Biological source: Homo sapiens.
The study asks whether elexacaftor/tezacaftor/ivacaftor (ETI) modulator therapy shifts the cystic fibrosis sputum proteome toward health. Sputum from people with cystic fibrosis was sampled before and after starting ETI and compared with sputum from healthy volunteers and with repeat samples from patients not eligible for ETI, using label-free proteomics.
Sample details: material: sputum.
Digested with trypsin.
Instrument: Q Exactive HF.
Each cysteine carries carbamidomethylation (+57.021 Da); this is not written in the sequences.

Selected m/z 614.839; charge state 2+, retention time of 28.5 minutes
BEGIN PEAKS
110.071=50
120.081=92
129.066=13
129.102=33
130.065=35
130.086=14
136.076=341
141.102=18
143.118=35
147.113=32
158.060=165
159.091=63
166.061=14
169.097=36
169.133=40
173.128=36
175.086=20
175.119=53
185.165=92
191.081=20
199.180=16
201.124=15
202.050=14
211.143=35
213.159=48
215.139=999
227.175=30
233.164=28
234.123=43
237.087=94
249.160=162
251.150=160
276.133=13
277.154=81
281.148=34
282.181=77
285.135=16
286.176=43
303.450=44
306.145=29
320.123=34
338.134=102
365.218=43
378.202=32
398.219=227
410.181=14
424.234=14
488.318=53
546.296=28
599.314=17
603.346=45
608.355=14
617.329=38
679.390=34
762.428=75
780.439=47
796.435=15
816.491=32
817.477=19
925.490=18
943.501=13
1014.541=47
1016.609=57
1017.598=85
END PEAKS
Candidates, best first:
1. IHFPLATYAPV (firm, 99%)
PTMs: none; Theoretical neutral mass: 1227.6652 Da; Share of listed intensity explained: 56%; Backbone bonds with an ion: 7 of 10; Neutral mass: 1227.663 Da; Stretches of unproven order: I1-H2, P4-L5, P10-V11
Labelled peaks: y2+ = 215.139 | y3+ = 286.176 | b2+ = 251.150 | b3+ = 398.219 | b5+ = 608.355 | b6+ = 679.390 | b7+ = 780.439 | b8+ = 943.501 | b9+ = 1014.541 | b7-H2O+ = 762.428 | b8-H2O+ = 925.490 | int. AP-CO = 141.102 | int. AP = 169.097 | int. PL = 211.143 | int. PLA = 282.181 | int. HF = 285.135 | int. PLATY = 546.296 | int. PLATYA = 617.329 | H immonium = 110.071 | F immonium = 120.081 | Y immonium = 136.076